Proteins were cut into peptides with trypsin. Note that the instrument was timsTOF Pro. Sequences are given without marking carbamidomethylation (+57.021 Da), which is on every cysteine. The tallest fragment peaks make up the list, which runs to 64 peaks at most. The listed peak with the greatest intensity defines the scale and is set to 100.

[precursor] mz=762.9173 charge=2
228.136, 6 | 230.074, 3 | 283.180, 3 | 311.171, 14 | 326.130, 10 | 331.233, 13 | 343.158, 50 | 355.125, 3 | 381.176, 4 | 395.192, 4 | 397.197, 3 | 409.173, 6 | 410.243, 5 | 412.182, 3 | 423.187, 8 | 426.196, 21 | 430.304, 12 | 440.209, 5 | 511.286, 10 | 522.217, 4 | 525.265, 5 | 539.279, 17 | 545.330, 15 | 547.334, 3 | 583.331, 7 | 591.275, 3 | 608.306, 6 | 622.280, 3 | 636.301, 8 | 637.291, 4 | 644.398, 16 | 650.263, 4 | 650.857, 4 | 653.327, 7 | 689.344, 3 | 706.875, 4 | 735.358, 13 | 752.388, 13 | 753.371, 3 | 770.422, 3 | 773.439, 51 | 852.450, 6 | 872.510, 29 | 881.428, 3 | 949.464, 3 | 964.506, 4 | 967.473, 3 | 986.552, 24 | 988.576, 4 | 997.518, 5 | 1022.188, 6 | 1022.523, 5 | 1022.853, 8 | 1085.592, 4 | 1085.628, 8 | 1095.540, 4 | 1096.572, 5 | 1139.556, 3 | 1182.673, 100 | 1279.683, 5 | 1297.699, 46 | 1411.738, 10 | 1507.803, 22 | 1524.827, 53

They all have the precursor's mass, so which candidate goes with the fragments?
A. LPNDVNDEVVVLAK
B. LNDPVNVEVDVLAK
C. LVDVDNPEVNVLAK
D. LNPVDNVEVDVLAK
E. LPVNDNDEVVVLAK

Pick B, LNDPVNVEVDVLAK. Matched b and y fragment ions: 10 for A, 19 for B, 5 for C, 15 for D and 9 for E.

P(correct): 0.99
Peak labels: 228.136 [b2], 311.171 [internal-PVN], 326.130 [b3-NH3], 331.233 [y3], 343.158 [b3], 410.243 [internal-PVNV], 423.187 [b4-NH3], 426.196 [internal-NDPV], 430.304 [y4], 440.209 [b4], 511.286 [a5], 539.279 [b5], 545.330 [y5], 583.331 [y11-NH3++], 636.301 [b6-NH3], 644.398 [y6], 653.327 [b6], 735.358 [b7-NH3], 752.388 [b7], 773.439 [y7], 872.510 [y8], 881.428 [b8], 986.552 [y9], 1085.628 [y10], 1095.540 [b10], 1182.673 [y11], 1279.683 [y12-H2O], 1297.699 [y12], 1411.738 [y13], 1524.827 [parent]